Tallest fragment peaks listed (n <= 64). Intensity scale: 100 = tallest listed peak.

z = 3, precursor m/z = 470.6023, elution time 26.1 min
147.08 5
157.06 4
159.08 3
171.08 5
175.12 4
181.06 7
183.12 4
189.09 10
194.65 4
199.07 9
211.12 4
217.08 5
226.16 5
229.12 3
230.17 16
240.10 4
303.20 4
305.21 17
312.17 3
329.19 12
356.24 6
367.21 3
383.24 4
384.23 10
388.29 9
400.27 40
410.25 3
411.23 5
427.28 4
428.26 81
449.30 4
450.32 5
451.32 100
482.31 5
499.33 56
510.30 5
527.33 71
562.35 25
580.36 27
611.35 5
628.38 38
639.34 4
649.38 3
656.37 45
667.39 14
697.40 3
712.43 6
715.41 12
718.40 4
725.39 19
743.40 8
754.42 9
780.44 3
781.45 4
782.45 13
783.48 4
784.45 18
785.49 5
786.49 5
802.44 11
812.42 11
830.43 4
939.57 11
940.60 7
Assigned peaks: 451.32 [y1], 226.16 [y1++], 580.36 [y2], 667.39 [y3], 754.42 [y4], 329.19 [b3], 428.26 [b4], 527.33 [b5], 656.37 [b6], 743.40 [b7], 830.43 [b8], 562.35 [y2-H2O], 649.38 [y3-H2O], 211.12 [b2-NH3], 312.17 [b3-NH3], 410.25 [b4-H2O], 411.23 [b4-NH3], 510.30 [b5-NH3], 639.34 [b6-NH3], 725.39 [b7-H2O], 812.42 [b8-H2O], 400.27 [a4], 499.33 [a5], 628.38 [a6], 715.41 [a7], 802.44 [a8], 189.09 [internal ES-CO], 199.07 [internal ES-H2O], 217.08 [internal ES], 229.12 [internal VE], 305.21 [cleaved tag]
Candidate: RATVVESSEK[TMTpro]
Confidence in the match: 99%
Mods: a TMTpro tag on K10
Chemical formula: C53[13C]7H105N15[15N]2O21
Precursor mass error: +0.3 ppm
Bonds covered: 7 of 9
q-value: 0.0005
Protein: 14-3-3 protein gamma (Ywhag, P61982)
Protein positions: 143-152
Taxon: Mus musculus
Observed mass: 1408.785 Da
Order not shown by the fragments: R1-T3

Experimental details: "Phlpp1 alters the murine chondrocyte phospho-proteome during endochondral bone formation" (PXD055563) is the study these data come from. The sample derives from Mus musculus. Sample details: material: chondrocytes; extract: total protein (unenriched); fraction: 11. Proteins were digested with trypsin. For these measurements the instrument was Orbitrap Fusion Lumos.